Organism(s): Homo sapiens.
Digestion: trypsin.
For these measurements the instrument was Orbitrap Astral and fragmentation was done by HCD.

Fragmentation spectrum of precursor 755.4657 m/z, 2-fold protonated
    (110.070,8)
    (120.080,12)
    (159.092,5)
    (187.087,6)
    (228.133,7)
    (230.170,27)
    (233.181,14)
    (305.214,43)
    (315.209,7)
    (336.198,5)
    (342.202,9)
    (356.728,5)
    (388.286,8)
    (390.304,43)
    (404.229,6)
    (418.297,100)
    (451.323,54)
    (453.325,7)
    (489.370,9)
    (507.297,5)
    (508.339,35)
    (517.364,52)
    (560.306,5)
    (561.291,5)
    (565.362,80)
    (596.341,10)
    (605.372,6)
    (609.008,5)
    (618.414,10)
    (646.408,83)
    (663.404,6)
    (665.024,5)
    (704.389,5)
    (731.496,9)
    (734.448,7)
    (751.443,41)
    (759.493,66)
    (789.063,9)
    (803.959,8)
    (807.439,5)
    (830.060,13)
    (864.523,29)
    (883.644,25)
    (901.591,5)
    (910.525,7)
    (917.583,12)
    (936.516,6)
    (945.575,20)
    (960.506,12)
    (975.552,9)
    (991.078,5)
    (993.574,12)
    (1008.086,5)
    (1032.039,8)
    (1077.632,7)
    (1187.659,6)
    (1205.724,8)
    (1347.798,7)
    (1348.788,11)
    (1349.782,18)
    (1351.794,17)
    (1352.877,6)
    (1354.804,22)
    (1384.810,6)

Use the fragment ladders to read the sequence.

The 2+ precursor at m/z 755.4657 corresponds to a neutral mass of 1508.917 Da.

Take water plus a proton (19.018) as the start and read the y series from the C-terminus:
y1 451.323: +432.305 = K(+304.21)
y2 508.339: +57.016 = G
y3 565.362: +57.023 = G
y4 751.443: +186.081 = W
y5 864.523: +113.080 = L/I
y6 993.574: +129.051 = E
Intact peptide (MH+) less the final y ion: 516.35 = perhaps L/I + V, after taking off the terminal +304.21 (order unknown)

The b ions, taken from the N-terminus, build up from a proton (1.007):
b1 418.297: +417.290 = L/I with the terminal +304.21
b2 517.364: +99.067 = V
b3 646.408: +129.044 = E
b4 759.493: +113.085 = L/I
b5 945.575: +186.082 = W
From the final b ion to the whole peptide (MH+ minus water): 546.34 = perhaps K(+304.21) + N (order unknown)

Peptide: (tmtpro)-LVELWGGK(tmtpro) | calculated mass: 1508.921 Da. Telling L from I takes more than these masses.

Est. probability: 0.99
Peak labels: {"y1": 451.323, "y2": 508.339, "y3": 565.362, "y4": 751.443, "y5": 864.523, "y6": 993.574, "b1": 418.297, "b2": 517.364, "b3": 646.408, "b4": 759.493, "b5": 945.575, "y6-H2O": 975.552, "a1": 390.304, "a2": 489.370, "a3": 618.414, "a4": 731.496, "internal VEL": 342.202, "Imm-W": 159.092, "intact tag": 305.214}